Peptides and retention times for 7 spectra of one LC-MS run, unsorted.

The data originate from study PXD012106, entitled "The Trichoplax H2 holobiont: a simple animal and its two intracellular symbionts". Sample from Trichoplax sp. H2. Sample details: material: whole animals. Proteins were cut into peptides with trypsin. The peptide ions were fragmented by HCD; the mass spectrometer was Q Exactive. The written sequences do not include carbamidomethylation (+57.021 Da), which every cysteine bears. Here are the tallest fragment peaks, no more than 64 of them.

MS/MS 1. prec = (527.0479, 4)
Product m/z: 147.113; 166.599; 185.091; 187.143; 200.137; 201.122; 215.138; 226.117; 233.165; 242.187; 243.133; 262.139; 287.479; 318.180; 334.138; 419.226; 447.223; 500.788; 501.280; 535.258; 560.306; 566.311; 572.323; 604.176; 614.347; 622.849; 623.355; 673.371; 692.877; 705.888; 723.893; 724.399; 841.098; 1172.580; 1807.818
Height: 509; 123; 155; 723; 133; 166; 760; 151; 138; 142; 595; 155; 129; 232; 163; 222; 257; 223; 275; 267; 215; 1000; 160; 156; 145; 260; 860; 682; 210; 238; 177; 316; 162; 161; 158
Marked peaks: 147.11 (y1); 201.12 (internal VT); 215.14 (a2); 242.19 (internal LK); 243.13 (b2); 318.18 (internal GFL); 334.14 (internal EGF); 419.23 (a4); 447.22 (b4); 500.79 (y8 2+); 560.31 (b5); 566.31 (y9 2+); 614.35 (y10-NH3 2+); 622.85 (y10 2+); 673.37 (y11 2+); 723.89 (y12 2+)
Assignment: IEGFLVTTLMTRPEELKK
Conf.: very strong, 99%
RT (min): 388.2

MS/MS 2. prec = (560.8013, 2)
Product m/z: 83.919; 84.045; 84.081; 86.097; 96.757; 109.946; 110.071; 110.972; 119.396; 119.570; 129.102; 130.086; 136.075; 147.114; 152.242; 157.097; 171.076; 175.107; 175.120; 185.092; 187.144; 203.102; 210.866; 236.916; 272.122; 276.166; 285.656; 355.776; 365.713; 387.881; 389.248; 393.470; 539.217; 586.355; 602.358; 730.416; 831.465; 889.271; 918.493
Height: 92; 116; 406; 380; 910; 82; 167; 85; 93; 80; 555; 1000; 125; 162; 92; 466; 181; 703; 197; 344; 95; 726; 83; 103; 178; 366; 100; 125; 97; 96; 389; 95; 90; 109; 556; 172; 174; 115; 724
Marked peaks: 84.05 (imm(Q-NH3)); 86.10 (imm(L/I)); 175.11 (a2); 175.12 (y1); 185.09 (b2-H2O); 203.10 (b2); 272.12 (b3-H2O); 276.17 (y2); 365.71 (y6 2+); 389.25 (y3); 602.36 (y5); 730.42 (y6); 831.47 (y7); 918.49 (y8)
Assignment: TTSTQNVITR
Conf.: very strong, 99%
RT (min): 53.8

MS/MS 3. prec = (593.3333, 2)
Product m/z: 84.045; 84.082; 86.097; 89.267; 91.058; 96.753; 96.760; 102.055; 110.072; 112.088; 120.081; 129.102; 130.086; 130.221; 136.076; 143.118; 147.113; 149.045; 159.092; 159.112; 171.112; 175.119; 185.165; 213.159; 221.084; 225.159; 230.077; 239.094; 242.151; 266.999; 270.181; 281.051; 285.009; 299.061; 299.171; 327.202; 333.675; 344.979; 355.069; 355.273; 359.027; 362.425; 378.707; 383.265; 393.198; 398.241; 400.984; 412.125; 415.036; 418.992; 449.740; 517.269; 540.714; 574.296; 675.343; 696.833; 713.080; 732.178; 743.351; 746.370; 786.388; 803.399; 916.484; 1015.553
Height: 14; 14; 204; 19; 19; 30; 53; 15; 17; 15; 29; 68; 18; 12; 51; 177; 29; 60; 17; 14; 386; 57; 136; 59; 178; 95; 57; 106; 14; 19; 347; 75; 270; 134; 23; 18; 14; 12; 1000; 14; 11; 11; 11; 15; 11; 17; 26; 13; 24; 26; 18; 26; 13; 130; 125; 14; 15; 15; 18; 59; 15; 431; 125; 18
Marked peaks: 86.10 (imm(L/I)); 112.09 (imm(R-NH3)); 143.12 (a2); 171.11 (b2); 175.12 (y1); 185.17 (internal VI-CO); 213.16 (internal VI); 242.15 (internal IGA); 270.18 (b3); 355.27 (a4); 383.27 (b4); 393.20 (y9-H2O 2+); 449.74 (y10-H2O 2+); 517.27 (y5); 574.30 (y6); 675.34 (y7); 803.40 (y9); 916.48 (y10); 1015.55 (y11)
Assignment: AVVIGATGPTGSR
Conf.: very strong, 99%
RT (min): 99.9

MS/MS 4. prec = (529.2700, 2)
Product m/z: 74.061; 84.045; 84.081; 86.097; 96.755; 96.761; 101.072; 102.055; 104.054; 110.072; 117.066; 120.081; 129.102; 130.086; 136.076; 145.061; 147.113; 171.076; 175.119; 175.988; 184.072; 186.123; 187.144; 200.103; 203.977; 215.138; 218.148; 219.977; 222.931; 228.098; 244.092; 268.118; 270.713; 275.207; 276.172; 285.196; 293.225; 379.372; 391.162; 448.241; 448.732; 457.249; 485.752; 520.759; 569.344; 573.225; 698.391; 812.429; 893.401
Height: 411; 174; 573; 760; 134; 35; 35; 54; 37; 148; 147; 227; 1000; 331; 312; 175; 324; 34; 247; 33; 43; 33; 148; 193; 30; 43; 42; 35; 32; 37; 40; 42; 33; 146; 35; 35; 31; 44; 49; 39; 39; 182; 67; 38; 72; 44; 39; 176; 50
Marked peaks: 74.06 (imm(T)); 84.05 (imm(E-H2O)); 84.08 (imm(K-NH3)); 102.06 (imm(E)); 117.07 (a2); 120.08 (imm(F)); 129.10 (y1-H2O); 130.09 (y1-NH3); 145.06 (b2); 147.11 (y1); 228.10 (b3-H2O); 275.21 (y2); 391.16 (internal NEF); 448.24 (y7-H2O 2+); 448.73 (y7-NH3 2+); 485.75 (y8 2+); 520.76 (p-NH3 2+); 569.34 (y4); 698.39 (y5); 812.43 (y6)
Assignment: SGTNEFFKK
Conf.: very strong, 99%
RT (min): 55.7

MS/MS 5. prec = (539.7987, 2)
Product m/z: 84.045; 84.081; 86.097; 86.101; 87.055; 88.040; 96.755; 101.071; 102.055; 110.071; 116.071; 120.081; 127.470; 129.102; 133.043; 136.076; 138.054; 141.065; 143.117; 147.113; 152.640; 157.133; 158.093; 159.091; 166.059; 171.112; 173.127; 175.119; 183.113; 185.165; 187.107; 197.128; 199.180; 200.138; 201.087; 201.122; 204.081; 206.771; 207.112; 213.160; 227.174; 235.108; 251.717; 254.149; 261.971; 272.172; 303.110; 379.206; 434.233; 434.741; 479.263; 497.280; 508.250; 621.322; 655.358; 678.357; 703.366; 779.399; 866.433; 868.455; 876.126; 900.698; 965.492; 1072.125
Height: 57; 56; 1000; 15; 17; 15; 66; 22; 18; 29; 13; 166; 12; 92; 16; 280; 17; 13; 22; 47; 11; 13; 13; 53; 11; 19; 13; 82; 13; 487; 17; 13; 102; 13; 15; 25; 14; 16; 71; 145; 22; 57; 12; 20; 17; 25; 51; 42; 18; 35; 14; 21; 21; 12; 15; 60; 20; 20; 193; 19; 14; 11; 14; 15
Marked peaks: 84.05 (imm(E-H2O)); 86.10 (imm(L/I)); 102.06 (imm(E)); 120.08 (imm(F)); 143.12 (internal GL-CO); 158.09 (y1-NH3); 171.11 (internal GL); 175.12 (y1); 185.17 (a2); 187.11 (internal VS); 213.16 (b2); 379.21 (y3); 508.25 (y4); 678.36 (y6); 779.40 (y7); 866.43 (y8); 965.49 (y9)
Assignment: LVSTGLEFGR
Conf.: very strong, 99%
RT (min): 164.8

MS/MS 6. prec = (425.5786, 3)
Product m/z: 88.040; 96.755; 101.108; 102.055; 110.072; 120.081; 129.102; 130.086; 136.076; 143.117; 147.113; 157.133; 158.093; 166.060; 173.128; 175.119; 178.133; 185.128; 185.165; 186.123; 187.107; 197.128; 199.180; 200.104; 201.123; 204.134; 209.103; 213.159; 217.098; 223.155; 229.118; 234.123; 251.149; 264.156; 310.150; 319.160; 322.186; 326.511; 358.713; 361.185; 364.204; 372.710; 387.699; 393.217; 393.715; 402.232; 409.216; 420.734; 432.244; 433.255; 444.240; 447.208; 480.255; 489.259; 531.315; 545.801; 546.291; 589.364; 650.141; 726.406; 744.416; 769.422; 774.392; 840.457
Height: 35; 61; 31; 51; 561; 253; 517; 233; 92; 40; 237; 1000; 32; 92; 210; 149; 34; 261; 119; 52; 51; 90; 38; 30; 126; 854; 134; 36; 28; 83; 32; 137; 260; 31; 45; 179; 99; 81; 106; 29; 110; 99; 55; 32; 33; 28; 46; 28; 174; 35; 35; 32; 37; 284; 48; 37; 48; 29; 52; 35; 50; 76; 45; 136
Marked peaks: 88.04 (imm(D)); 101.11 (imm(K)); 110.07 (imm(H)); 129.10 (y1-H2O); 130.09 (y1-NH3); 147.11 (y1); 157.13 (a2); 185.13 (b2); 185.17 (internal VI-CO); 186.12 (y2-H2O); 187.11 (y2-NH3); 201.12 (internal ID-CO); 204.13 (y2); 209.10 (internal HA); 213.16 (internal VI); 223.16 (internal LH-CO); 229.12 (internal ID); 251.15 (internal LH); 310.15 (internal HAT); 319.16 (y3); 322.19 (internal LHA); 326.51 (y9 3+); 364.20 (y10 3+); 372.71 (b7 2+); 409.22 (internal ATHV); 420.73 (y8 2+); 432.24 (y4); 447.21 (internal HATH); 480.26 (y9-H2O 2+); 489.26 (y9 2+); 531.32 (y5); 545.80 (y10 2+); 726.41 (b7-H2O); 744.42 (b7); 769.42 (y7); 840.46 (y8)
Assignment: ALLHATHVIDGK
Conf.: very strong, 99%
RT (min): 83.0

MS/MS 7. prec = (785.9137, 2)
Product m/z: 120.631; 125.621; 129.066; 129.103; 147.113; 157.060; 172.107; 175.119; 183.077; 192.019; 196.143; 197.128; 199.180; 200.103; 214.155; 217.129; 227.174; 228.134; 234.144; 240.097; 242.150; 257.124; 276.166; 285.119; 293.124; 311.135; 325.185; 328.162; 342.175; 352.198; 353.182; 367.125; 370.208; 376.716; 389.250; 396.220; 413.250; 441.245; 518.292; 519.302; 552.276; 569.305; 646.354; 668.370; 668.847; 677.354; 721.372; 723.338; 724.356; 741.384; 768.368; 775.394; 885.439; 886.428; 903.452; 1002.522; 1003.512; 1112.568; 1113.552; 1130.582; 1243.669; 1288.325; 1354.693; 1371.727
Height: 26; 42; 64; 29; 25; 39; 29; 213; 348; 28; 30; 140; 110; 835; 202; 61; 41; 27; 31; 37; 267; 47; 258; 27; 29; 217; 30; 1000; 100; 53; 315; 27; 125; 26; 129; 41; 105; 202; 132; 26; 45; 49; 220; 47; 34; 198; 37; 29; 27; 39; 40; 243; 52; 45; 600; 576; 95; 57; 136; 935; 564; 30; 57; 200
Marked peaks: 172.11 (a2); 175.12 (y1); 183.08 (b2-NH3); 200.10 (b2); 214.16 (internal QI-CO); 228.13 (internal QV); 242.15 (internal QI); 257.12 (internal QQ); 276.17 (y2); 311.14 (b3-NH3); 328.16 (b3); 370.21 (internal QQI); 389.25 (y3); 413.25 (a4); 441.25 (b4); 518.29 (y4); 552.28 (b5-NH3); 569.31 (b5); 646.35 (y5); 668.37 (b6); 677.35 (y11-H2O 2+); 741.38 (y12-H2O 2+); 775.39 (y6); 885.44 (y7-H2O); 886.43 (y7-NH3); 903.45 (y7); 1002.52 (y8); 1112.57 (y9-H2O); 1113.55 (y9-NH3); 1130.58 (y9); 1243.67 (y10); 1354.69 (y11-NH3); 1371.73 (y11)
Assignment: AQQIQVQEQEITR
Conf.: very strong, 99%
RT (min): 111.2